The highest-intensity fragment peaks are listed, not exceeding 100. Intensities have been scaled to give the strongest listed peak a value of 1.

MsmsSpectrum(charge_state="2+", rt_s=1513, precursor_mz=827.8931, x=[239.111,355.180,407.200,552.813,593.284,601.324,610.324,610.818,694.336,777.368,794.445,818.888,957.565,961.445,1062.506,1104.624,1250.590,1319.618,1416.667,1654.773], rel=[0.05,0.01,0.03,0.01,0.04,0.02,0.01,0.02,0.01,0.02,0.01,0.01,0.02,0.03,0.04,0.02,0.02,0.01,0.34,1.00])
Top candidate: THPAWTGGNAQLMDR
How sure: good, 90%
Close rivals: nothing close
PTMs: none | Chemical formula: C70H107N23O22S | Matched intensity: 93% | Bond coverage: 6 of 14 | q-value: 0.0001 | Protein match: Large ribosomal subunit protein bL31 (rpmE, B8H4M5) | Order taken from the database: G7-R15
Peaks accounted for: 239.111 b2, 355.180 int(PAW), 407.200 b4, 593.284 b5, 694.336 b6, 777.368 y14^2+, 818.888 precursor-18^2+, 961.445 y9, 1062.506 y10, 1319.618 y12, 1416.667 y13, 1654.773 precursor

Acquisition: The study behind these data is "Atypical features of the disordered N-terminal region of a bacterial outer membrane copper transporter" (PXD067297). The sample analysed here came from Caulobacter vibrioides NA1000. The sample: strain: NA1000; medium: PYE. Protease for the digest: trypsin. Instrument of acquisition: timsTOF Pro.